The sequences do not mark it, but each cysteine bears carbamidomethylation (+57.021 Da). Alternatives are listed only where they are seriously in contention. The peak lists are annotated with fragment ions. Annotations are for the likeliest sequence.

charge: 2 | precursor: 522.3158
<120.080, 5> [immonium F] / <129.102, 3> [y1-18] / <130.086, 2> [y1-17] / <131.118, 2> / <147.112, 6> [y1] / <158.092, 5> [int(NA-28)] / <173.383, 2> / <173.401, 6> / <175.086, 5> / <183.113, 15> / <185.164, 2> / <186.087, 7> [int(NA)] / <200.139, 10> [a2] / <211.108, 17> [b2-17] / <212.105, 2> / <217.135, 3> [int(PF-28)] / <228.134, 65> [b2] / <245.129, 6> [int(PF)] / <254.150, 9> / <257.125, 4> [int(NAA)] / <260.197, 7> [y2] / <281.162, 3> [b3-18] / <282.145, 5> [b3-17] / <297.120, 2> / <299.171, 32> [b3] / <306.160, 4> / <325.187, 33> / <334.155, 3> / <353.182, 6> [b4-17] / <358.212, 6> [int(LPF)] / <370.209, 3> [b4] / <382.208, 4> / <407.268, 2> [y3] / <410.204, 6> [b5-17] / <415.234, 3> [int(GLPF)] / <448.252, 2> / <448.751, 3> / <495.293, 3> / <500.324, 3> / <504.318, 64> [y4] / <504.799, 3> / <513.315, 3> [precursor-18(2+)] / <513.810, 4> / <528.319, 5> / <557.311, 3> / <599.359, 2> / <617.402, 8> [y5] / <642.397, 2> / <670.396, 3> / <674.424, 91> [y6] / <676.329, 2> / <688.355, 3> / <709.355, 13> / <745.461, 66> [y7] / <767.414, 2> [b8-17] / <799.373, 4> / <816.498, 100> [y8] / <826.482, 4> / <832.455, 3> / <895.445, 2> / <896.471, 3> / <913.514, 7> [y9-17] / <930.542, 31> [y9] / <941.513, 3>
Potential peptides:
  LNAAGLPFIK (high)
Molecular formula: C50H82N12O12
Intensity explained: 78%
Backbone bonds with an ion: 9 of 9
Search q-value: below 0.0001
Measured neutral mass: 1042.617 Da
Stretches of unproven order: none

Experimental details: Organism(s): Ferrimicrobium acidiphilum DSM 19497. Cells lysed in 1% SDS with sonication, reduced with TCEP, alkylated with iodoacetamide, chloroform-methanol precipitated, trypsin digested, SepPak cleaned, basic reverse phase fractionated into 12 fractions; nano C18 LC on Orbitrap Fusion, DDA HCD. Recorded for this sample: run type: fraction series; strain: DSM 19497; material: cells; fraction: basic reverse phase fraction 01. Digestion: trypsin. Note that the data were acquired on Orbitrap Fusion with HCD fragmentation.